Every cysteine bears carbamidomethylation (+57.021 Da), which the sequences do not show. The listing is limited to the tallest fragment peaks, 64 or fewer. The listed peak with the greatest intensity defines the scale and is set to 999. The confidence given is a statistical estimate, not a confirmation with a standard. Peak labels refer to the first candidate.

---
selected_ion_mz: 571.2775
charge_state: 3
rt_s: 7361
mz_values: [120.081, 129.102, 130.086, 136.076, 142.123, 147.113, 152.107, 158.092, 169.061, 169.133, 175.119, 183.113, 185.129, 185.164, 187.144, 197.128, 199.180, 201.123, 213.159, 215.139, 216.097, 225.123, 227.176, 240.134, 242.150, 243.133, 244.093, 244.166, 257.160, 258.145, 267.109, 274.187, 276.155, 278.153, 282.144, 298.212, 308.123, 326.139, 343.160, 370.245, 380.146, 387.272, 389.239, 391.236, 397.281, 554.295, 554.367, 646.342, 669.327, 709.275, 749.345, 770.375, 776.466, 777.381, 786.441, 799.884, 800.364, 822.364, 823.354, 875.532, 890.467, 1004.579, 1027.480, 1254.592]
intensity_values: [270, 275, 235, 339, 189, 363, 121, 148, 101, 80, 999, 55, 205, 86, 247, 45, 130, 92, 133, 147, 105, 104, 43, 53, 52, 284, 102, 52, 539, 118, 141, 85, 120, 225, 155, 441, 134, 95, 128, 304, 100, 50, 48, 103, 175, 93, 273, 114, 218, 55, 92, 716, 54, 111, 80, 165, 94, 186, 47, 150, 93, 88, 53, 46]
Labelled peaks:
147.11 y1
276.16 y2
389.24 y3
646.34 y5
777.38 y6
890.47 y7
1027.48 y8
1254.59 y10
749.35 y12^2
215.14 b2
822.36 b7
129.10 y1-18
130.09 y1-17
258.15 y2-18
197.13 b2-18
187.14 a2
First choice: LTNENLDLMEQLEK, carrying a sodium ion in place of a proton (+21.982 Da) at an undetermined site
Reliability: 90%
Also possible: none
Source protein: Unconventional myosin-Va (Myo5a, D3Z4J3); Organism: Mus musculus; Measured neutral mass: 1710.811 Da

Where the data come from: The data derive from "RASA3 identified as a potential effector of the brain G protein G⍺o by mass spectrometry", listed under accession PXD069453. The sample under study is from Mus musculus. The sample: material: whole brain lysate immunoprecipitate; treatment: control IgG IP; extract: gel plug in-gel tryptic digest. Peptides were produced with trypsin as the protease. Acquired on Q Exactive Plus.